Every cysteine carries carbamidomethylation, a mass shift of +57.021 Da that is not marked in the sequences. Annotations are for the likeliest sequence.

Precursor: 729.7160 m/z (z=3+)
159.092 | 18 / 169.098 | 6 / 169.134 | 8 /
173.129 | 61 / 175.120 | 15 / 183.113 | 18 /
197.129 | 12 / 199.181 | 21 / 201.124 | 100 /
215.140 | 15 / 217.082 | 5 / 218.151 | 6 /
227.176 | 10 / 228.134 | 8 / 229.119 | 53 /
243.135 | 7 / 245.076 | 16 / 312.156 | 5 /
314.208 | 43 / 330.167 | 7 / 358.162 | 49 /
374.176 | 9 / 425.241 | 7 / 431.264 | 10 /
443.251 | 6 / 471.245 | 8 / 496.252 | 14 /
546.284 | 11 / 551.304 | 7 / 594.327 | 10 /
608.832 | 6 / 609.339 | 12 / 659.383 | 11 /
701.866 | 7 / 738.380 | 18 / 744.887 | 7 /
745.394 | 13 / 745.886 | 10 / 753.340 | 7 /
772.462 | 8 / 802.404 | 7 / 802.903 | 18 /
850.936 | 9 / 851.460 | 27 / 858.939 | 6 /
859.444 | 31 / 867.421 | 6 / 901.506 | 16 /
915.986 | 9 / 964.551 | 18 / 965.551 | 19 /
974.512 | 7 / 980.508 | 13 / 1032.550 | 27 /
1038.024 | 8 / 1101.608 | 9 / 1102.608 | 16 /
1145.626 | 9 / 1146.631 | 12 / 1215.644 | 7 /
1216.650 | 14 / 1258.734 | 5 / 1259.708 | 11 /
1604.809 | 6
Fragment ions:
175.120 y(1)
496.252 y(4)
609.339 y(5)
738.380 y(6)
851.460 y(7)
964.551 y(8)
1101.608 y(9)
551.304 y(9) 2+
1215.644 y(10)
744.887 y(12) 2+
802.404 y(13) 2+
858.939 y(14) 2+
229.119 b(2)
358.162 b(3)
471.245 b(4)
201.124 a(2)
330.167 a(3)
443.251 a(4)
159.092 imm. W
745.394 y(12) 2+ iso1
965.551 y(8) iso1
Matches: {"LDEILDSWNHLLELSAYR": "99%"}
Modifications: none; Calculated monoisotopic mass: 2186.1008 Da; Error: +11.6 ppm; Matched intensity: 43%; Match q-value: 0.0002; Residues whose order the peaks leave open: L1-D2, S7-W8, S15-Y17

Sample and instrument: The protein sample was treated with trypsin for digestion. Spectra were acquired on Q Exactive HF.